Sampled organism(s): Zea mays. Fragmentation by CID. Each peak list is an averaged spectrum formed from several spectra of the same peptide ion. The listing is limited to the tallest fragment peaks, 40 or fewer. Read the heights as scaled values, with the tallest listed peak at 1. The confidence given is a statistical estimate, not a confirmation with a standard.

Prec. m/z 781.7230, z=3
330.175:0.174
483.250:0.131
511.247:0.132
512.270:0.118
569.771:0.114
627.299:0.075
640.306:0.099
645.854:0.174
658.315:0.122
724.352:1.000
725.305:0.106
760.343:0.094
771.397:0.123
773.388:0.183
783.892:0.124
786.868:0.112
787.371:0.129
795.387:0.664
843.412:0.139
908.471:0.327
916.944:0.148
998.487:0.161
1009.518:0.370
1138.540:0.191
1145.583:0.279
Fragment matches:
b3-H2O: 330.175
a4: 483.250
b4: 511.247
y4: 512.270
y5: 627.299
b5-H2O: 640.306
b5: 658.315
y6: 724.352
b6: 771.397
y14^2: 786.868
y14^2 M+1: 787.371
y7: 795.387
y15^2: 843.412
y8: 908.471
y16^2: 916.944
y9: 1009.518
Best hit: FSLYFLGYEDVTLAPDDHIK
How sure: firm, 99%
Modified residues: none | Theoretical neutral mass: 2342.1471 Da | Explained intensity: 73% | Stretches of unproven order: F1-Y4, G7-V11, D17-K20